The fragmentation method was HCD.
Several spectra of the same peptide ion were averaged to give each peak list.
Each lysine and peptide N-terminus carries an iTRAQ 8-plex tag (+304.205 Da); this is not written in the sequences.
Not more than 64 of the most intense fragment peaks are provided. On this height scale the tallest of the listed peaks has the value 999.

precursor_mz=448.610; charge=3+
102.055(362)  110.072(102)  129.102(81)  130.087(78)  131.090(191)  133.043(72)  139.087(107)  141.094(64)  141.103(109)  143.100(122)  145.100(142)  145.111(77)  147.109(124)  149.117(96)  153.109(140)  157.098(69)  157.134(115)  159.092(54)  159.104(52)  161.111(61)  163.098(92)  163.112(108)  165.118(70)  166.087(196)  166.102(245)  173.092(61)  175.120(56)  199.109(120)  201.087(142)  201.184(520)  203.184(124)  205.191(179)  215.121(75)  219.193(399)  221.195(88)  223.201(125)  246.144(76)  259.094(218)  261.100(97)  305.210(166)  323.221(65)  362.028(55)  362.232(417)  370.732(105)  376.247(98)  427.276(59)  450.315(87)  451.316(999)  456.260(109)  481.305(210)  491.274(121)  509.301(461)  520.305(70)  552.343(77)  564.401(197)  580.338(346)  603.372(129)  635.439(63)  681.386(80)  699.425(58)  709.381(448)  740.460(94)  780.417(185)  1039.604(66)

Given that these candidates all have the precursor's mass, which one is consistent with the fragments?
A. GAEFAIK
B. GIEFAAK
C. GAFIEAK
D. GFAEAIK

Option D.

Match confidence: firm, 99%
Annotated peaks:
- immonium E, 102.06
- cleaved tag, 305.21
- b_1, 362.23
- y_1, 451.32
- a_2, 481.31
- b_2, 509.30
- a_3, 552.34
- y_2, 564.40
- b_3, 580.34
- y_3, 635.44
- a_4, 681.39
- b_4, 709.38
- b_5, 780.42